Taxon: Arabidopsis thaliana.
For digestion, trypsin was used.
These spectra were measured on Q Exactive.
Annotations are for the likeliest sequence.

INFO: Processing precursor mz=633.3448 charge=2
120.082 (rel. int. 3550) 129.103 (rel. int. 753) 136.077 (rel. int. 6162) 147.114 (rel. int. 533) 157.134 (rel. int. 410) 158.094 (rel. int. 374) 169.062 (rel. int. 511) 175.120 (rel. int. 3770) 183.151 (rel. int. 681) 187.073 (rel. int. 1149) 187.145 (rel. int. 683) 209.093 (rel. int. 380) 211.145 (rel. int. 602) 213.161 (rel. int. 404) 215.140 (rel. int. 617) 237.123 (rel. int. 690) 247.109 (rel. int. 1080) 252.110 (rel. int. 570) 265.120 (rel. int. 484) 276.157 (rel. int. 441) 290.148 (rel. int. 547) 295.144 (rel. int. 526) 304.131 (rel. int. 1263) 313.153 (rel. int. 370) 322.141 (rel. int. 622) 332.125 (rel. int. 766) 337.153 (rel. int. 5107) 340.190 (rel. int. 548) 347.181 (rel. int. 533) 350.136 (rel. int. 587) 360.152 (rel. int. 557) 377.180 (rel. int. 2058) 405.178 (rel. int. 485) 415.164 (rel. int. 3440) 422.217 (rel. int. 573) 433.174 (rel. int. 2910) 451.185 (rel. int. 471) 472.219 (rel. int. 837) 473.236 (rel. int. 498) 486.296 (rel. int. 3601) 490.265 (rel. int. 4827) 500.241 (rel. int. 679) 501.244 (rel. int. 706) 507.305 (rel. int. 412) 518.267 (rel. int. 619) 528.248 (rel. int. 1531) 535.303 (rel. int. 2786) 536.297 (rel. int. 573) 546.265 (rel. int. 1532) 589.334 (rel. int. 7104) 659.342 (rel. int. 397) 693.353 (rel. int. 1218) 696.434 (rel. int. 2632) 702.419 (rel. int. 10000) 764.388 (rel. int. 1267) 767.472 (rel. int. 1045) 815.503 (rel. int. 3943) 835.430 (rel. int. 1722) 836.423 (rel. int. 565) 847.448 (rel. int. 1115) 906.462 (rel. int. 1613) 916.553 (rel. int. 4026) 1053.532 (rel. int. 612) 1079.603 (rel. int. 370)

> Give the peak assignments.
[(175.120, "y1"), (290.148, "y2"), (377.180, "y3"), (490.265, "y4"), (589.334, "y5"), (702.419, "y6"), (815.503, "y7"), (916.553, "y8"), (187.073, "b2"), (350.136, "b3"), (451.185, "b4"), (158.094, "y1-NH3"), (360.152, "y3-NH3"), (473.236, "y4-NH3"), (169.062, "b2-H2O"), (332.125, "b3-H2O"), (433.174, "b4-H2O"), (659.342, "b6-H2O"), (322.141, "a3"), (187.145, "internal TL-CO"), (213.161, "internal LV"), (215.140, "internal TL"), (237.123, "internal YT-CO"), (247.109, "internal YT-H2O"), (265.120, "internal YT"), (136.077, "Imm-Y")]

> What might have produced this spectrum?
  EGYTLLVLSDR | confident

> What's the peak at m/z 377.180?
mz=377.180; ion=y3; description=the last 3 residues (SDR), charge 1+